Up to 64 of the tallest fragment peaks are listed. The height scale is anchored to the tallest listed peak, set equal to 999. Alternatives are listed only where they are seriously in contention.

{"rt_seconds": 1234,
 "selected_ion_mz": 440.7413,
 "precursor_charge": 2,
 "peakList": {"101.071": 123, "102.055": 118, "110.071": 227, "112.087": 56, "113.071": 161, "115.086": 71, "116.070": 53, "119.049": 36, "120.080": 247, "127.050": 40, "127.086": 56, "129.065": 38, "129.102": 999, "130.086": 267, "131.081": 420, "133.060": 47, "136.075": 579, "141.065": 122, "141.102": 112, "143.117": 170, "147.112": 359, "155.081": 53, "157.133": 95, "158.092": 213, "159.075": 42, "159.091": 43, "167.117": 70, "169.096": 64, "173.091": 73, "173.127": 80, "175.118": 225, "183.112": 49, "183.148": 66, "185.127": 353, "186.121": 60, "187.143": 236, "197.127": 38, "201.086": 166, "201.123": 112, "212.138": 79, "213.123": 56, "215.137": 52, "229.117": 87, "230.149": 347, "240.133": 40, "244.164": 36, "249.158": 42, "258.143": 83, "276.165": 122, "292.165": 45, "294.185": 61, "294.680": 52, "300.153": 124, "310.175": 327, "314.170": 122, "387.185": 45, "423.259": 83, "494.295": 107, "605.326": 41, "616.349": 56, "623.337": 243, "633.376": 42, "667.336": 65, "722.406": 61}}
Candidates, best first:
- [Carbamidomethyl]-TVEALYK 90%
Molecular formula: C40H65N9O13; Share of listed intensity explained: 51%; Bonds covered: 6 of 6; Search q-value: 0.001; From protein: Solute carrier family 25 member 3 (SLC25A3, Q00325); Position in protein: 241-247; Protein's organism: Homo sapiens; Precursor neutral mass: 879.468 Da; Residues whose order the peaks leave open: none
Identified fragments:
* 147.11 = y1
* 310.18 = y2
* 423.26 = y3
* 494.30 = y4
* 623.34 = y5
* 722.41 = y6
* 159.08 = b1
* 258.14 = b2
* 387.19 = b3
* 129.10 = y1-H2O
* 130.09 = y1-NH3
* 292.17 = y2-H2O
* 605.33 = y5-H2O
* 240.13 = b2-H2O
* 131.08 = a1
* 230.15 = a2
* 300.15 = int. VEA
* 314.17 = int. EAL
* 102.06 = imm E
* 136.08 = imm Y

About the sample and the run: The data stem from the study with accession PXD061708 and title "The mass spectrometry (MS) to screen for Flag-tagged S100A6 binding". The sample comes from Homo sapiens. The sample: strain: HEK-293T; material: cell lysate; treatment: anti-Flag pull-down of Flag-S100A6; genotype: overexpression of Flag-S100A6; extract: anti-Flag immunoprecipitate, SDS-PAGE gel band. The sample was digested using trypsin. Acquisition: HCD on Q Exactive.